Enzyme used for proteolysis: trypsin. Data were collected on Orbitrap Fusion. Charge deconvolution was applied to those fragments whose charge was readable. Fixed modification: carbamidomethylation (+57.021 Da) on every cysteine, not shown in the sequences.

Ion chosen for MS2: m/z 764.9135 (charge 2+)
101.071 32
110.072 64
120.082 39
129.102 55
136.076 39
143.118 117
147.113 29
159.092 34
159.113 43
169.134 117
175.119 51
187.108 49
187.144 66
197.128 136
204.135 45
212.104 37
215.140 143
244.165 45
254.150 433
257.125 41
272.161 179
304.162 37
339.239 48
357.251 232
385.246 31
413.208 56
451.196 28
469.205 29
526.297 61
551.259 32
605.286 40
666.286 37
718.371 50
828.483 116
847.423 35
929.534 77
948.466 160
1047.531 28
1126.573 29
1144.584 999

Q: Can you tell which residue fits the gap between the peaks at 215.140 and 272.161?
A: That is a gap of 57.021, so it matches glycine (G) (residue mass 57.021).

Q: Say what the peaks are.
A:
ion	m/z
y1	175.119
a2	187.144
b2-H2O	197.128
b2	215.140
a3	244.165
b3-H2O	254.150
b3	272.161
y2	304.162
a4	357.251
b4	385.246
y5	605.286
y6	718.371
y7	847.423
y8	948.466
y9	1047.531
y10-H2O	1126.573
y10	1144.584

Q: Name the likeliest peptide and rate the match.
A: LTGIPVTELTAEER
Match confidence: 99%

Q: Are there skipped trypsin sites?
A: Missed sites: 0.

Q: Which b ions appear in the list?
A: b2, b3 and b4.